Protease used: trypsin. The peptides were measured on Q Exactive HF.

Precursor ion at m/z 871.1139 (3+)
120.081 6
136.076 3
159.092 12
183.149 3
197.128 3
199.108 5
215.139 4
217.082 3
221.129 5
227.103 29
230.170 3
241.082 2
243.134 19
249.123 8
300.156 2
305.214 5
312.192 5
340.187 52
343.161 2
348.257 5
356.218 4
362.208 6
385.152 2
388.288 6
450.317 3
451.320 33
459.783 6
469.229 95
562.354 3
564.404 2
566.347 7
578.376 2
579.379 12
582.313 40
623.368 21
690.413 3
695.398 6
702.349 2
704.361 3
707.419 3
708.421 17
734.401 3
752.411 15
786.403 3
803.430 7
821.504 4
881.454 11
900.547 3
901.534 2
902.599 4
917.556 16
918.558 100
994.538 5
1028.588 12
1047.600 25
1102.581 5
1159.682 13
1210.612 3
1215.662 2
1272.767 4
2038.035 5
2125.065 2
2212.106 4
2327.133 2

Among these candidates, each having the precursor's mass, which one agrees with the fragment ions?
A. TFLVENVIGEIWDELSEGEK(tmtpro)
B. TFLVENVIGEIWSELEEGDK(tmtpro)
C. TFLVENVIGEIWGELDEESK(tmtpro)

Best fit: B
In terms of matched b and y ions, the counts are 8 for A, 14 for B and 8 for C.

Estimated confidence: 90%
What each peak is: immonium F = 120.081; immonium W = 159.092; a2 = 221.129; b2 = 249.123; int. IGE = 300.156; tag ion = 305.214; y3²⁺ = 312.192; int. VEN = 343.161; b3 = 362.208; y1 = 451.320; y2 = 566.347; y3 = 623.368; b6 = 704.361; y4-H2O = 734.401; y4 = 752.411; b7-NH3 = 786.403; b7 = 803.430; y5 = 881.454; y6 = 994.538; b10 = 1102.581; y8 = 1210.612; b11 = 1215.662